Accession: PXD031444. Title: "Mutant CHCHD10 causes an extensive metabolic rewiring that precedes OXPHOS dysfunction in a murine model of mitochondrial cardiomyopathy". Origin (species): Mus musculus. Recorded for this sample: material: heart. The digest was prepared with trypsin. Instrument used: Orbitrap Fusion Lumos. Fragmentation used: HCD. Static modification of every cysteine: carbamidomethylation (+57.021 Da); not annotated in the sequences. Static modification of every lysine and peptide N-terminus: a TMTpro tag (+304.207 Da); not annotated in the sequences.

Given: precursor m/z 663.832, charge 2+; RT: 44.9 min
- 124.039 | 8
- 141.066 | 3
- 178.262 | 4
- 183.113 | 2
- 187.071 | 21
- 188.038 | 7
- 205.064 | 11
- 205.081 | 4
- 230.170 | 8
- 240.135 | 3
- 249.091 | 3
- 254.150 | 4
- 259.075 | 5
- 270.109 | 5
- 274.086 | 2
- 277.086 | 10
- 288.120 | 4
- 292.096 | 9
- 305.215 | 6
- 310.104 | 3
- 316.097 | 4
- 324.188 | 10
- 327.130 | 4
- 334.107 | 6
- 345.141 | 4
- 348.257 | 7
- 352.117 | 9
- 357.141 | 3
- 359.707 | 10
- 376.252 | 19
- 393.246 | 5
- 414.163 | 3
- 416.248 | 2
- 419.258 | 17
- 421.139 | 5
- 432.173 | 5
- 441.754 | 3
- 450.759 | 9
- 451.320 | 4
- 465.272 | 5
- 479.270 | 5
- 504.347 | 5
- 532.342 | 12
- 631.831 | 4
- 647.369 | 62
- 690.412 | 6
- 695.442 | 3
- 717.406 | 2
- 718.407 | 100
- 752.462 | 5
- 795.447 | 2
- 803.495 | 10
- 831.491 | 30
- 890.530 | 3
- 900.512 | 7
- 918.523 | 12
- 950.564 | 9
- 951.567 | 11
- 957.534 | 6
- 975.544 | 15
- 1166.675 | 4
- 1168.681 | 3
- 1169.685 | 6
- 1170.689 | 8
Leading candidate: NIDALSGM[Oxidation]EG
Probability: 0.99
Calculated mass: 1325.6458 Da | Share of listed intensity explained: 67% | From protein: Troponin I, cardiac muscle (Tnni3, P48787) | Taxon: Mus musculus | Cleavage: one end was not made by the enzyme | Residues whose order the peaks leave open: E9-G10
Peak identities:
- y2-H2O, 187.071
- int. GM[Oxidation], 205.064
- y2, 205.081
- int. M[Oxidation]E-CO, 249.091
- int. M[Oxidation]E-H2O, 259.075
- int. SGM[Oxidation]-H2O, 274.086
- int. M[Oxidation]E, 277.086
- y3-CH4SO, 288.120
- int. SGM[Oxidation], 292.096
- cleaved tag, 305.215
- y3-H2O, 334.107
- y4-CH4SO, 345.141
- y3, 352.117
- b1, 419.258
- int. SGM[Oxidation]E, 421.139
- y5-CH4SO, 432.173
- a2, 504.347
- b2, 532.342
- precursor-CH4SO 2+, 631.831
- b3, 647.369
- a4, 690.412
- b4, 718.407
- a5, 803.495
- b5, 831.491
- a6, 890.530
- b6-H2O, 900.512
- b6, 918.523
- b7-H2O, 957.534
- b7, 975.544